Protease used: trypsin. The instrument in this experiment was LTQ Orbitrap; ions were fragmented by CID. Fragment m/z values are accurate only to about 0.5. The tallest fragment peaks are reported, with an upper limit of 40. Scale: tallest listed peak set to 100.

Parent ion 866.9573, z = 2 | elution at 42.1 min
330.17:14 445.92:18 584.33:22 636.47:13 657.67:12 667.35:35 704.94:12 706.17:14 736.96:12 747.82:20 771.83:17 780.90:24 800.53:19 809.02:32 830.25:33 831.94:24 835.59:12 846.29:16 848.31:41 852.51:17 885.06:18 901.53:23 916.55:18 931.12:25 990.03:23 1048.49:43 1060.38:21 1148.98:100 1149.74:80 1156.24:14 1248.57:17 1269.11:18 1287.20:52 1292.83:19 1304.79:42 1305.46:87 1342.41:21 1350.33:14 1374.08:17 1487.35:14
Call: DGPSAGVTM[Oxidation]ASALLSLAR (prob. 99%)
Molecular formula: C72H125N21O26S
Calculated monoisotopic mass: 1731.8825 Da
Error: +10.1 ppm
Bonds covered: 10 of 17
Precursor neutral mass: 1731.900 Da
Assigned peaks: 445.92 -> y(4); 830.25 -> y(8); 901.53 -> y(9); 1048.49 -> y(10); 1248.57 -> y(12); 1305.46 -> y(13); 780.90 -> y(16) 2+; 809.02 -> y(17) 2+; 831.94 -> b(9); 990.03 -> b(11); 1287.20 -> b(14); 1487.35 -> b(16); 771.83 -> y(16)-H2O 2+; 885.06 -> b(10)-H2O; 1156.24 -> b(13)-H2O